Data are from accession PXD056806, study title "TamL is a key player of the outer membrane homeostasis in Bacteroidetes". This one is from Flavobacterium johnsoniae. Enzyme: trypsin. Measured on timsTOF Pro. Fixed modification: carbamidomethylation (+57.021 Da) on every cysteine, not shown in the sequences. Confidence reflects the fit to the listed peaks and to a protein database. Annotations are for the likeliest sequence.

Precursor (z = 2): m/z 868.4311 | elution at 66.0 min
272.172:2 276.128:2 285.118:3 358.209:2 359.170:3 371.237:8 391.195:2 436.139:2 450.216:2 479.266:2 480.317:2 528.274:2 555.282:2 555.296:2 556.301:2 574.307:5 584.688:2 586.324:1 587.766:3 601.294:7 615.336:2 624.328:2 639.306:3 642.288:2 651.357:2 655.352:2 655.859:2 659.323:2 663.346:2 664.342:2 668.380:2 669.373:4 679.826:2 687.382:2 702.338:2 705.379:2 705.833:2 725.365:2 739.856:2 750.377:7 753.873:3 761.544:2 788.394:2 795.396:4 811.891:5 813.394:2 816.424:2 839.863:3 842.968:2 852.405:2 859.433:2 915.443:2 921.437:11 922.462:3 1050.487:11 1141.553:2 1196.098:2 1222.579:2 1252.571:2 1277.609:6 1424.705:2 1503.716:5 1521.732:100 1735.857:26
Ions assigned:
1521.732: y13
1735.857: prec
921.437: y8
1050.487: y9
371.237: y3
601.294: internal PFNIE
750.377: y6
1277.609: y11
811.891: y14++
1503.716: y13-H2O
359.170: internal PFN
639.306: y11++
668.380: b6-H2O
859.433: prec-H2O++
272.172: y2
663.346: y5
555.296: b5-H2O
Top candidate: ITPFNIEGNSEYVPR, probability 0.99
Mods: none
Formula: C78H118N20O25
Calculated monoisotopic mass: 1734.8577 Da
Error: -5.8 ppm
Matched intensity: 67%
Bonds covered: 9 of 14
Peptide ends: one end was not made by the enzyme
Residues whose order the peaks leave open: P3-F4, N5-I6, G8-N9, E11-Y12, P14-R15